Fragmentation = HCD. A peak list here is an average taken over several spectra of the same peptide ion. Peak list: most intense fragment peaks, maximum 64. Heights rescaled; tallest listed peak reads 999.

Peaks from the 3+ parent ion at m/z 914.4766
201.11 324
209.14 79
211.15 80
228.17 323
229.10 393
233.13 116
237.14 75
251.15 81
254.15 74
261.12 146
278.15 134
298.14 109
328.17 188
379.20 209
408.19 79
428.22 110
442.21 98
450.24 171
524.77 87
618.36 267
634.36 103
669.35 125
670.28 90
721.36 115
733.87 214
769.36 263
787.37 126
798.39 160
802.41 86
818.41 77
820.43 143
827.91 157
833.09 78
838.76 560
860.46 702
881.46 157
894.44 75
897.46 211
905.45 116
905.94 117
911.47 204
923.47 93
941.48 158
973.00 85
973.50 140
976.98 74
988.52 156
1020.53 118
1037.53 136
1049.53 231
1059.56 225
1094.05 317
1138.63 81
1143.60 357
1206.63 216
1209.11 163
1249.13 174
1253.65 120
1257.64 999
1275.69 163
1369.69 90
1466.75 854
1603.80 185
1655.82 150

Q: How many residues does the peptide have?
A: It contains 24 residues.

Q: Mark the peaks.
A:
y2 +MK 278.15
y3 +T 379.20
y4 +A 450.24
y6 +AL 634.36
y8 +PE 860.46
y9 +Q 988.52
y10 +A 1059.56
y11 +F 1206.63
y12 +Y 1369.69
y13 +P 1466.75
y13(2+) 733.87
y14 +H 1603.80
y14(2+) 802.41
y16(2+) +EL 923.47
y17(2+) +V 973.00
y19(2+) +NQ 1094.05
y20(2+) +V 1143.60
y21(2+) +M 1209.11
y22(2+) +P 1257.64
y22(3+) 838.76
y23(3+) +K 881.46
b2 +VK 228.17
b10 1138.63
b11 +H 1275.69
b16(2+) 941.48
y2-NH3 261.12
y22-NH3(2+) 1249.13
b2-NH3 211.15
int PM-CO 201.11
int PM 229.10
int LH 251.15
int PEA 298.14
int PMV 328.17
int PYF 408.19
int PMVN 442.21
int PMVNQV 669.35
y17(2+) 13C 973.50

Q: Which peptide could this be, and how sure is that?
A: VKPMVNQVELHPYFAQPEALATMK [confident, 99%]